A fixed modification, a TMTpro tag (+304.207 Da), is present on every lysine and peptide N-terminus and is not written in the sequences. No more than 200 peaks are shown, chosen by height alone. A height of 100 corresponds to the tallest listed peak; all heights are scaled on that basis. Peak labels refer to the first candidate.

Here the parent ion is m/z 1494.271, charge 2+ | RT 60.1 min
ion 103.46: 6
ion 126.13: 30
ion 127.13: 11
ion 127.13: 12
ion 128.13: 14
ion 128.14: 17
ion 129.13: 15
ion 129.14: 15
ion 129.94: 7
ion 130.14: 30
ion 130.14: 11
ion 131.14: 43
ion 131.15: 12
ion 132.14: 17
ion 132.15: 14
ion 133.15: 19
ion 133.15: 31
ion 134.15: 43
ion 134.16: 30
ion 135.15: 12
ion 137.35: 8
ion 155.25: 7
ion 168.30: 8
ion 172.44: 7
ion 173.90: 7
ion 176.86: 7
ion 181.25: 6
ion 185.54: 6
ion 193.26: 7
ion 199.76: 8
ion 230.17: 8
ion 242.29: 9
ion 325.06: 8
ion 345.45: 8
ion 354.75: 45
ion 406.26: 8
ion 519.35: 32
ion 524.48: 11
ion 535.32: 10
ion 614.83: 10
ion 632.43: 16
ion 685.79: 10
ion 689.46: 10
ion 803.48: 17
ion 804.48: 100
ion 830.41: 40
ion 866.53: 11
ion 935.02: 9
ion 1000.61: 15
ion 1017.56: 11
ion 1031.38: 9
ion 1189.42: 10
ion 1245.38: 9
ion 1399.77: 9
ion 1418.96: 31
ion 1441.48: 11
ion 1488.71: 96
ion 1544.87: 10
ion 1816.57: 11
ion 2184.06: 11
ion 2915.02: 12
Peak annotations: 830.41 y(8) | 1488.71 y(15) | 2184.06 y(22) | 406.26 b(1) | 519.35 b(2) | 632.43 b(3) | 689.46 b(4) | 804.48 b(5) | 1000.61 b(7) | 126.13 reporter | 127.13 reporter | 127.13 reporter | 128.13 reporter | 128.14 reporter | 129.13 reporter | 129.14 reporter | 130.14 reporter | 130.14 reporter | 131.14 reporter | 131.15 reporter | 132.14 reporter | 132.15 reporter | 133.15 reporter | 133.15 reporter | 134.15 reporter | 134.16 reporter | 135.15 reporter
Proposed sequence: TLLGDPVPSLSDPASTSSQPGSQSQAR
Assignment confidence: 90%
Share of listed intensity explained: 66%
Cleavages seen: 8 of 26
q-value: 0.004
Protein match: Arf-GAP domain and FG repeat-containing protein 2 (Agfg2, Q80WC7)

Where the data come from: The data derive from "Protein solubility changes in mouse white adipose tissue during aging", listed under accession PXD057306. The material is from Mus musculus. Recorded for this sample: run type: fraction series; material: white adipose tissue; fraction: basic pH reverse phase fraction 34. Proteins were proteolysed with trypsin. MS2 spectra: HCD, acquired on Q Exactive HF.